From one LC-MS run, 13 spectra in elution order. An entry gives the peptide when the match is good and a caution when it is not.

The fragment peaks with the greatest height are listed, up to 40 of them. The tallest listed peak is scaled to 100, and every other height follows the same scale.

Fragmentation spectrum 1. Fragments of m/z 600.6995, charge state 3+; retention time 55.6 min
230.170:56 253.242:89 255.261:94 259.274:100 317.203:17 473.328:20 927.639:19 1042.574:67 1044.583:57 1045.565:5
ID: (tmt)-SPSPSSTPK(tmt)PK(tmt) (confidence 0.90)
Identified fragments: [(473.328, "y(2)"), (927.639, "y(4)"), (317.203, "b(1)"), (230.170, "cleaved tag")]

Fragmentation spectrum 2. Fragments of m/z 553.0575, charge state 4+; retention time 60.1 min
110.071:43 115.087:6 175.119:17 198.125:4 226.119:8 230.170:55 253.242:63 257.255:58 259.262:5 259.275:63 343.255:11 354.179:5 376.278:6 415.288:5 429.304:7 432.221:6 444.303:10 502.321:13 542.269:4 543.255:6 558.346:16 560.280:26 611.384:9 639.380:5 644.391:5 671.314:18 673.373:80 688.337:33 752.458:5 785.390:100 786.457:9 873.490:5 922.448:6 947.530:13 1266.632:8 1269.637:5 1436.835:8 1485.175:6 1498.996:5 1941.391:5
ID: (tmt)-LTNDLSGK(tmt)HPQQQER (confidence 0.99)
Identified fragments: [(175.119, "y(1)"), (432.221, "y(3)"), (560.280, "y(4)"), (688.337, "y(5)"), (785.390, "y(6)"), (922.448, "y(7)"), (343.255, "b(1)"), (444.303, "b(2)"), (558.346, "b(3)"), (673.373, "b(4)"), (786.457, "b(5)"), (873.490, "b(6)"), (644.391, "b(8)++"), (542.269, "y(4)-H2O"), (543.255, "y(4)-NH3"), (671.314, "y(5)-NH3"), (198.125, "int PQ-CO"), (226.119, "int PQ"), (354.179, "int PQQ"), (415.288, "int GK(tmt)"), (502.321, "int SGK(tmt)"), (639.380, "int SGK(tmt)H"), (110.071, "immonium H"), (230.170, "cleaved tag")]

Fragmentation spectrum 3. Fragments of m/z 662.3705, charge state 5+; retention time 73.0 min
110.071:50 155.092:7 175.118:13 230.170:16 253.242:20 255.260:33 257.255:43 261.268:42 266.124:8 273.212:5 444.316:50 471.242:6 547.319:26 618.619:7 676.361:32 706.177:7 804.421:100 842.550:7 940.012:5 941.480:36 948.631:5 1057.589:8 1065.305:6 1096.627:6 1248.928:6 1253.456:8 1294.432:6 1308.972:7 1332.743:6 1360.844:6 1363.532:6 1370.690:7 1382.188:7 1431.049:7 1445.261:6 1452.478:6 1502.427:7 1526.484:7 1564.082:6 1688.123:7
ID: (tmt)-ASPK(tmt)PSPSK(tmt)PSASASEAVHQEGTLTR (confidence 0.60); something else (confidence 0.40)
Identified fragments: [(175.118, "y(1)"), (547.319, "y(5)"), (676.361, "y(6)"), (804.421, "y(7)"), (941.480, "y(8)"), (471.242, "y(8)++"), (842.550, "b(4)"), (273.212, "a(1)"), (266.124, "int HQ"), (110.071, "immonium H"), (230.170, "cleaved tag")]

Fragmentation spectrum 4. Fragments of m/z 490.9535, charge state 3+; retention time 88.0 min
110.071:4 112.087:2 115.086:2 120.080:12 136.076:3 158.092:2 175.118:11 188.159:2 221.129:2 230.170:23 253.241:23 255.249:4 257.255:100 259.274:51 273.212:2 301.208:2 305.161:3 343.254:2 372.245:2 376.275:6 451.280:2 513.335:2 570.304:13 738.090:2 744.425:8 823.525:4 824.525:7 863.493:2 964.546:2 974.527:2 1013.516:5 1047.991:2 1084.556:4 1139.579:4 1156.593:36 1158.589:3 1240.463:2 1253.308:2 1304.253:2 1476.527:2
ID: (tmt)-AAGK(tmt)DFTFR (confidence 0.90)
Identified fragments: [(175.118, "y(1)"), (570.304, "y(4)"), (301.208, "b(1)"), (372.245, "b(2)"), (451.280, "b(5)++"), (158.092, "y(1)-NH3"), (305.161, "y(2)-NH3"), (273.212, "a(1)"), (112.087, "immonium R-NH3"), (120.080, "immonium F"), (230.170, "cleaved tag")]

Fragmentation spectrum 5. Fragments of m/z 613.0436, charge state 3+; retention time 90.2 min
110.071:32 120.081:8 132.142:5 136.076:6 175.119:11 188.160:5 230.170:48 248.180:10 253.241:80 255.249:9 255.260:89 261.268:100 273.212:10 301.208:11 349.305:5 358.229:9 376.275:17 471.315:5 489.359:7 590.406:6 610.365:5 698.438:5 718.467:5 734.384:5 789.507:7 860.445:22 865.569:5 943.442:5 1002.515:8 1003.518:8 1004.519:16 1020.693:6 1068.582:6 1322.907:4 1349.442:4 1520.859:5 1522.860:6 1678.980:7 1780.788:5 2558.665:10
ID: (tmt)-EK(tmt)NAFAQTIK(tmt) (confidence 0.90)
Identified fragments: [(376.275, "y(1)"), (489.359, "y(2)"), (590.406, "y(3)"), (718.467, "y(4)"), (789.507, "y(5)"), (120.081, "immonium F"), (230.170, "cleaved tag")]

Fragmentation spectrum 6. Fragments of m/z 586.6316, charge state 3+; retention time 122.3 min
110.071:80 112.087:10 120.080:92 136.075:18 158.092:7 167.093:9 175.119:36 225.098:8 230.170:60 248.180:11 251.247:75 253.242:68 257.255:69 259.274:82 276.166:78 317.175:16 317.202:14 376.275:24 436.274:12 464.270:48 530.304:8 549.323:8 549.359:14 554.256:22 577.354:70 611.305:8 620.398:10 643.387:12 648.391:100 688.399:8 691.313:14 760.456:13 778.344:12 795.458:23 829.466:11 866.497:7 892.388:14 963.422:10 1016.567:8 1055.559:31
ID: (tmt)-SFLAFANSHYDTR (confidence 0.99)
Identified fragments: [(175.119, "y(1)"), (276.166, "y(2)"), (554.256, "y(4)"), (691.313, "y(5)"), (778.344, "y(6)"), (892.388, "y(7)"), (963.422, "y(8)"), (317.202, "b(1)"), (464.270, "b(2)"), (577.354, "b(3)"), (648.391, "b(4)"), (795.458, "b(5)"), (866.497, "b(6)"), (158.092, "y(1)-NH3"), (436.274, "a(2)"), (549.359, "a(3)"), (620.398, "a(4)"), (225.098, "int SH"), (110.071, "immonium H"), (112.087, "immonium R-NH3"), (120.080, "immonium F"), (136.075, "immonium Y"), (230.170, "cleaved tag")]

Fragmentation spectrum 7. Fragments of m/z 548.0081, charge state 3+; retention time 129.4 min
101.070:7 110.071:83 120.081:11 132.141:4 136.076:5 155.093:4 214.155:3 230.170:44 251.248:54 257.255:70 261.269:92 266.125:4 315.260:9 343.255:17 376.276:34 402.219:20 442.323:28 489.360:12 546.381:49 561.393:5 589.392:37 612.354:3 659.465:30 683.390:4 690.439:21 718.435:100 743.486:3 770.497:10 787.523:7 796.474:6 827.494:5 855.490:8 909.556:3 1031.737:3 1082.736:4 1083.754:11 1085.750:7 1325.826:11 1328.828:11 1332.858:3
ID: (tmt)-IVFEHQLGLK(tmt) (confidence 0.99)
Identified fragments: [(376.276, "y(1)"), (489.360, "y(2)"), (546.381, "y(3)"), (659.465, "y(4)"), (787.523, "y(5)"), (343.255, "b(1)"), (442.323, "b(2)"), (589.392, "b(3)"), (718.435, "b(4)"), (855.490, "b(5)"), (770.497, "y(5)-NH3"), (315.260, "a(1)"), (561.393, "a(3)"), (690.439, "a(4)"), (827.494, "a(5)"), (266.125, "int HQ"), (101.070, "immonium Q"), (110.071, "immonium H"), (120.081, "immonium F"), (230.170, "cleaved tag")]

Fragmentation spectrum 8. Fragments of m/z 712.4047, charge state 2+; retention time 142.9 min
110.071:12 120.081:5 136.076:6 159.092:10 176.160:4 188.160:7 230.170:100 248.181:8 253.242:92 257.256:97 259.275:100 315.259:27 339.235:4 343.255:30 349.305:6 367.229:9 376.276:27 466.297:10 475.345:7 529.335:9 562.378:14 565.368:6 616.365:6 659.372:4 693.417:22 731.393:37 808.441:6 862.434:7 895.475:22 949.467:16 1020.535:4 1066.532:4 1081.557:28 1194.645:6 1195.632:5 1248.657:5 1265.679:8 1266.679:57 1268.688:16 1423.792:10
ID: (tmt)-LWSDMSVK(tmt) (confidence 0.99)
Identified fragments: [(376.276, "y(1)"), (475.345, "y(2)"), (562.378, "y(3)"), (693.417, "y(4)"), (808.441, "y(5)"), (895.475, "y(6)"), (1081.557, "y(7)"), (343.255, "b(1)"), (529.335, "b(2)"), (616.365, "b(3)"), (731.393, "b(4)"), (862.434, "b(5)"), (949.467, "b(6)"), (315.259, "a(1)"), (159.092, "immonium W"), (230.170, "cleaved tag")]

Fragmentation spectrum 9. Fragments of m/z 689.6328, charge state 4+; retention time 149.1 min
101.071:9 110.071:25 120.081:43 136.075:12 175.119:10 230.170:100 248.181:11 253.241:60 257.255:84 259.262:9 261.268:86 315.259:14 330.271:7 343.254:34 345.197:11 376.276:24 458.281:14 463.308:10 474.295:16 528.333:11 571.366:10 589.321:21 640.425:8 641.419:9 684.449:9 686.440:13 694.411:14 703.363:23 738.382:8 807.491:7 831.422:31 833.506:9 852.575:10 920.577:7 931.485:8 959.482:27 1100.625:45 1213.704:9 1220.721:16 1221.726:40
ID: (tmt)-LMDNQQFQFGSALK(tmt)PESK(tmt) (confidence 0.90)
Identified fragments: [(376.276, "y(1)"), (463.308, "y(2)"), (343.254, "b(1)"), (474.295, "b(2)"), (589.321, "b(3)"), (703.363, "b(4)"), (831.422, "b(5)"), (959.482, "b(6)"), (571.366, "y(6)-H2O++"), (315.259, "a(1)"), (931.485, "a(6)"), (101.071, "immonium Q"), (120.081, "immonium F"), (230.170, "cleaved tag")]

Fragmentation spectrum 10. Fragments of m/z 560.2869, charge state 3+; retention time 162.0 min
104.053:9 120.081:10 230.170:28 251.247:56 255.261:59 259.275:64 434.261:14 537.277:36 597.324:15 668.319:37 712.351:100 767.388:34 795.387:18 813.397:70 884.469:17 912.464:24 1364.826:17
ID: (tmt)-FGYDTVVMGASFR (confidence 0.99)
Identified fragments: [(537.277, "y(5)"), (668.319, "y(6)"), (767.388, "y(7)"), (434.261, "b(2)"), (597.324, "b(3)"), (712.351, "b(4)"), (813.397, "b(5)"), (912.464, "b(6)"), (795.387, "b(5)-H2O"), (884.469, "a(6)"), (104.053, "immonium M"), (120.081, "immonium F"), (230.170, "cleaved tag")]

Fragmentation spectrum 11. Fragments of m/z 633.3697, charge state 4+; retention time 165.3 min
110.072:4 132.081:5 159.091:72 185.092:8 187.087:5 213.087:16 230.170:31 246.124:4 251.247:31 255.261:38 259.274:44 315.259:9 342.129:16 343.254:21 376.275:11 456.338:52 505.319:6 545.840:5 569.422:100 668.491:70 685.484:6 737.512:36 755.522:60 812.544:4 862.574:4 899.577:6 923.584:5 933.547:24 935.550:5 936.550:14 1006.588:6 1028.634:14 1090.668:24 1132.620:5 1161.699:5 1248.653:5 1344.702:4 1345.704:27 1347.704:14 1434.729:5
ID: (tmt)-IILVSWSPDEAPMK(tmt)EK(tmt) (confidence 0.99)
Identified fragments: [(376.275, "y(1)"), (505.319, "y(2)"), (862.574, "y(3)"), (1090.668, "y(5)"), (545.840, "y(5)++"), (1161.699, "y(6)"), (343.254, "b(1)"), (456.338, "b(2)"), (569.422, "b(3)"), (668.491, "b(4)"), (755.522, "b(5)"), (1028.634, "b(7)"), (737.512, "b(5)-H2O"), (923.584, "b(6)-H2O"), (315.259, "a(1)"), (185.092, "int SP"), (213.087, "int PD"), (342.129, "int PDE"), (159.091, "immonium W"), (230.170, "cleaved tag")]

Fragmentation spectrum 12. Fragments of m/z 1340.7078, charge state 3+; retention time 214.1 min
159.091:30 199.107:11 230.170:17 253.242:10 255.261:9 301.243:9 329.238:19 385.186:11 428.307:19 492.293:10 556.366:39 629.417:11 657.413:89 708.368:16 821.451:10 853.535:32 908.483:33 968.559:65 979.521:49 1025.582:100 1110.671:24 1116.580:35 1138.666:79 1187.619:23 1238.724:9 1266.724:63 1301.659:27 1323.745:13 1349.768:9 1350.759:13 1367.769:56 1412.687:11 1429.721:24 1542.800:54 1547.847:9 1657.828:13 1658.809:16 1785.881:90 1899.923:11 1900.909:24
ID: (tmt)-VVQTPVDGIQTPTWILAADGADIQNAHASLSEIGFR (confidence 0.99)
Identified fragments: [(492.293, "y(4)"), (708.368, "y(6)"), (821.451, "y(7)"), (908.483, "y(8)"), (979.521, "y(9)"), (1116.580, "y(10)"), (1187.619, "y(11)"), (1301.659, "y(12)"), (1429.721, "y(13)"), (1542.800, "y(14)"), (1657.828, "y(15)"), (1785.881, "y(17)"), (1900.909, "y(18)"), (329.238, "b(1)"), (428.307, "b(2)"), (556.366, "b(3)"), (657.413, "b(4)"), (853.535, "b(6)"), (968.559, "b(7)"), (1025.582, "b(8)"), (1138.666, "b(9)"), (1266.724, "b(10)"), (1367.769, "b(11)"), (1412.687, "y(13)-NH3"), (1349.768, "b(11)-H2O"), (301.243, "a(1)"), (629.417, "a(4)"), (1110.671, "a(9)"), (1238.724, "a(10)"), (199.107, "int TP"), (385.186, "int PTW"), (159.091, "immonium W"), (230.170, "cleaved tag")]

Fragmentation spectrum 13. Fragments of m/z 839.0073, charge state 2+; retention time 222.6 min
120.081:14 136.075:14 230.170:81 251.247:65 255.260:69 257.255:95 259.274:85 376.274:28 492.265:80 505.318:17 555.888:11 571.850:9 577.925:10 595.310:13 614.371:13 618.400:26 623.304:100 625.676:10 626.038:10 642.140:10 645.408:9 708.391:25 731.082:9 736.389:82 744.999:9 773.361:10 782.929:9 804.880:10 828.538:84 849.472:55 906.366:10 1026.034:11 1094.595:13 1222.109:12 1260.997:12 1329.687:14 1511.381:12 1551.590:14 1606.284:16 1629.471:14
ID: (tmt)-FDMIIPILEK(tmt) (confidence 0.99)
Identified fragments: [(376.274, "y(1)"), (505.318, "y(2)"), (618.400, "y(3)"), (828.538, "y(5)"), (492.265, "b(2)"), (623.304, "b(3)"), (736.389, "b(4)"), (849.472, "b(5)"), (595.310, "a(3)"), (708.391, "a(4)"), (120.081, "immonium F"), (230.170, "cleaved tag")]

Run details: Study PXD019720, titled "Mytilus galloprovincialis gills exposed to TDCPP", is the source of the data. Material from Mytilus galloprovincialis was analysed. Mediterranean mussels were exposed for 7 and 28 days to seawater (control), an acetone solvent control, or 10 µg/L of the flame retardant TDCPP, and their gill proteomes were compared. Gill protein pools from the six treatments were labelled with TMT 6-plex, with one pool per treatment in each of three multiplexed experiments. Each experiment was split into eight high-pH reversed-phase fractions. Protease for the digest: trypsin. Which instrument? LTQ Orbitrap Elite.